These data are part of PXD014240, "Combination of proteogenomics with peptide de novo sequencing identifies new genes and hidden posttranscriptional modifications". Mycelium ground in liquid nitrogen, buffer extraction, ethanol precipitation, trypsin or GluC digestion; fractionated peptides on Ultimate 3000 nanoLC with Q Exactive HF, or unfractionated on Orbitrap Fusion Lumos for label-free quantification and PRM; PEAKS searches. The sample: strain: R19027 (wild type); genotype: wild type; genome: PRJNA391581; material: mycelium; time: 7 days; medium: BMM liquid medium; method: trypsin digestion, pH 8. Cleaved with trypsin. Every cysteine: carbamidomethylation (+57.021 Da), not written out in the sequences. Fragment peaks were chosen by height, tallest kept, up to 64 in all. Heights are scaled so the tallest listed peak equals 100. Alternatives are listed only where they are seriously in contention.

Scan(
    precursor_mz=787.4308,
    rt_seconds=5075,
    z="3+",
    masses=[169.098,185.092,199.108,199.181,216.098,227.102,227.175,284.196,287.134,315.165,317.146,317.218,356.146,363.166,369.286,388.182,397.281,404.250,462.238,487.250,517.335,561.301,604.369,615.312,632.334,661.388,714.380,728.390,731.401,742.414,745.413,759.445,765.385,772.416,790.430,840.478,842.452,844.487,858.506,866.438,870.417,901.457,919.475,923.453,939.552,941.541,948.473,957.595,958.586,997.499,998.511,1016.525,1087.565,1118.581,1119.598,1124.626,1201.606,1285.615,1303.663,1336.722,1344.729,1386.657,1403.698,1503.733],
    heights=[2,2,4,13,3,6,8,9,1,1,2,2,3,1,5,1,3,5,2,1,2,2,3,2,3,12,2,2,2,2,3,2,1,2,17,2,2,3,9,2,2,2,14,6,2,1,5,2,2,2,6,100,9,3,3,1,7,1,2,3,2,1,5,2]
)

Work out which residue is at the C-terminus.
Lysine, symbol K.

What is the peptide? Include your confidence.
LLGIFTNVVTTNAPEEGSLSGIK
How sure: near certain, 99%

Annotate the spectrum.
* 169.10 = internal AP
* 199.11 = internal PE-CO
* 199.18 = a2
* 216.10 = internal TN
* 227.10 = internal PE
* 227.18 = b2
* 284.20 = b3
* 287.13 = internal TNA
* 315.17 = internal TNV
* 317.15 = internal TTN
* 317.22 = y3
* 356.15 = internal PEE
* 363.17 = internal FTN
* 369.29 = a4
* 388.18 = internal TTNA
* 397.28 = b4
* 404.25 = y4
* 462.24 = internal FTNV
* 517.34 = y5
* 604.37 = y6
* 661.39 = y7
* 742.41 = b7-NH3
* 759.45 = b7
* 772.42 = y8-H2O
* 790.43 = y8
* 858.51 = b8
* 901.46 = y9-H2O
* 919.48 = y9
* 998.51 = y10-H2O
* 1016.53 = y10
* 1087.57 = y11
* 1201.61 = y12
* 1285.62 = y13-NH3
* 1403.70 = y14

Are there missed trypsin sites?
None were missed.